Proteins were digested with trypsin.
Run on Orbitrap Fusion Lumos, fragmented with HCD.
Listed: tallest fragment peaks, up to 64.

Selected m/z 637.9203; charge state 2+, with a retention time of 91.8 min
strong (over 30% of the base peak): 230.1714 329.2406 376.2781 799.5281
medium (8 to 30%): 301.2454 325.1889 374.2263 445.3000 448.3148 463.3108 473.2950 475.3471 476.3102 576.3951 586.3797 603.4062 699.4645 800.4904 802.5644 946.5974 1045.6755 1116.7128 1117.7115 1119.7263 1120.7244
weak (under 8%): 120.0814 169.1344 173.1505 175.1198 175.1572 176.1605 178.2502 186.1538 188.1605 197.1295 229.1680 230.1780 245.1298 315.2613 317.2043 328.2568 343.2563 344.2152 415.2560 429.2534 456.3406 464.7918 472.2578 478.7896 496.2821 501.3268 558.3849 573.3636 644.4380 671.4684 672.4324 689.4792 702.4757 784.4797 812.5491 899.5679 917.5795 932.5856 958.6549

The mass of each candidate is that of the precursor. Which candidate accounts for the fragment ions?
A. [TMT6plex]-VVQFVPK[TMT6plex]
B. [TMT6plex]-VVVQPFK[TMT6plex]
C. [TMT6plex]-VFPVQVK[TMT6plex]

Candidate C. Matches among the b and y ions: 4 for A, 4 for B and 12 for C.

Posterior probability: 99%
Labelled peaks:
230.1714 → intact tag
329.2406 → b(1)
376.2781 → y(1)
799.5281 → y(5)
476.3102 → b(2)
301.2454 → a(1)
586.3797 → y(3)-NH3
946.5974 → y(6)
475.3471 → y(2)
603.4062 → y(3)
325.1889 → PVQ internal
448.3148 → a(2)
800.4904 → b(5)
672.4324 → b(4)
702.4757 → y(4)
120.0814 → imm F
169.1344 → PV-CO internal
472.2578 → FPVQ internal
899.5679 → b(6)
197.1295 → PV internal
245.1298 → FP internal
644.4380 → a(4)
573.3636 → b(3)
Likely interfering peptide: [TMT6plex]-SGVLLLSK[TMT6plex], 2+, precursor 637.93. Ions: b(2) 374.2263, y(2) 463.3108, b(3) 473.2950, y(3) 576.3951, y(4) 689.4792, b(5) 699.4645, y(5) 802.5644, b(6) 812.5491, y(7) 958.6549